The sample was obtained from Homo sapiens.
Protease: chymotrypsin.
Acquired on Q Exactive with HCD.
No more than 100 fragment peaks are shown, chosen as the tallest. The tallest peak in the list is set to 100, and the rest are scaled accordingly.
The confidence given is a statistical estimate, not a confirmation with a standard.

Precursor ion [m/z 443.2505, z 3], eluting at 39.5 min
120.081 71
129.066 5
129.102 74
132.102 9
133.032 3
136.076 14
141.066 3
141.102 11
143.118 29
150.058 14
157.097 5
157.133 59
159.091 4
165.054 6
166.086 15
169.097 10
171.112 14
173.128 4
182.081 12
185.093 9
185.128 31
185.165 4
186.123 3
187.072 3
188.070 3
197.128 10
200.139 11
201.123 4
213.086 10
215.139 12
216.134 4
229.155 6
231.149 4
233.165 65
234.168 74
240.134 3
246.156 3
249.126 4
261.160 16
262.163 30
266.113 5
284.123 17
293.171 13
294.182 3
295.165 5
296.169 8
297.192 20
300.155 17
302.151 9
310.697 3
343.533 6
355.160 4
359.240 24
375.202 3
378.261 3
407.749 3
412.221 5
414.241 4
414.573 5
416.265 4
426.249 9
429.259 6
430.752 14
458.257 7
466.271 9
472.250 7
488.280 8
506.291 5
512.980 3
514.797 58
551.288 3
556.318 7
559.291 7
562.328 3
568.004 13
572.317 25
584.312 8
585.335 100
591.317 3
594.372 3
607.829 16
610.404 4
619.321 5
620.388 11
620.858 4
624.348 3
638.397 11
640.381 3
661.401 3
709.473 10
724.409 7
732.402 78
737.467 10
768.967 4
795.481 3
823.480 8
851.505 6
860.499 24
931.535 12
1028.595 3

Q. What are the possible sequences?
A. LADPAKFPEARL, 99%

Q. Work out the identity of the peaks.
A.
585.335,y5
732.402,y6
120.081,immonium F
157.133,a2
514.797,y9++
185.128,b2
860.499,y7
359.240,y3
297.192,internal PAK
284.123,internal ADP
300.155,b3
607.829,y11++
430.752,y7++
293.171,y5++
931.535,y8
200.139,internal AK
141.102,internal PA-CO
169.097,internal PA
213.086,internal DP
185.093,internal DP-CO
132.102,y1
466.271,y8++
488.280,y4
343.533,y9+++
412.221,b8-NH3++
355.160,internal ADPA
1028.595,y9
187.072,internal AD